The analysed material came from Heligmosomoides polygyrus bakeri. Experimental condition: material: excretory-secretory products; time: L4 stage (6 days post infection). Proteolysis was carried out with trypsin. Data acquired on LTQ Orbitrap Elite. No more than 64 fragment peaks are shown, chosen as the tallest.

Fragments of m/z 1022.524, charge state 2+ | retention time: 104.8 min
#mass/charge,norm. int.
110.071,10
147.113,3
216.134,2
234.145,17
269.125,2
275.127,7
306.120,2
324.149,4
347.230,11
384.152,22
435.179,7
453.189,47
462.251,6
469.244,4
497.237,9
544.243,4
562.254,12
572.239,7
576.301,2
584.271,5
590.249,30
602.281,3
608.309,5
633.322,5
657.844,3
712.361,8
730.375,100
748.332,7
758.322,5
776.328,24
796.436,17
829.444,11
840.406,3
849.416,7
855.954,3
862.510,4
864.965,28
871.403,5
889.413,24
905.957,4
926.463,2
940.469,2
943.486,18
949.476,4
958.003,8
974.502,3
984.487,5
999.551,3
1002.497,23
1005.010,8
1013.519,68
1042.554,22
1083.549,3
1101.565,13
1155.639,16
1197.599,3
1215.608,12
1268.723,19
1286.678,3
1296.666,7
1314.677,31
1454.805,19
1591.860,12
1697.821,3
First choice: EWHHWLIVNVPGNDISK, probability 0.99
Chemical formula: C95H138N26O25
Theoretical neutral mass: 2043.0326 Da
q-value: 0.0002
Precursor neutral mass: 2043.033 Da
Interpreted peaks: 110.071 (immonium H); 147.113 (y1); 216.134 (y2-18); 234.145 (y2); 269.125 (int PGN); 275.127 (int HH); 324.149 (int WH); 347.230 (y3); 384.152 (int PGND); 435.179 (b3-18); 453.189 (b3); 497.237 (int PGNDI); 562.254 (a4); 572.239 (b4-18); 576.301 (y5); 584.271 (int PGNDIS); 590.249 (b4); 608.309 (b9^2+); 633.322 (y6); 657.844 (b10^2+); 712.361 (y7-18); 730.375 (y7); 748.332 (a5); 758.322 (b5-18); 776.328 (b5); 796.436 (y14^2+); 829.444 (y8); 840.406 (b14-18^2+); 849.416 (b14^2+); 855.954 (y15-18^2+); 864.965 (y15^2+); 871.403 (b6-18); 889.413 (b6); 905.957 (b15^2+); 926.463 (y9-17); 940.469 (b16-18^2+); 943.486 (y9); 949.476 (b16^2+); 958.003 (y16^2+); 974.502 (a7); 984.487 (b7-18); 1002.497 (b7); 1013.519 (precursor-18^2+); 1042.554 (y10); 1083.549 (b8-18); 1101.565 (b8); 1155.639 (y11); 1197.599 (b9-18); 1215.608 (b9); 1268.723 (y12); 1286.678 (a10); 1296.666 (b10-18); 1314.677 (b10); 1454.805 (y13); 1591.860 (y14); 1697.821 (b14)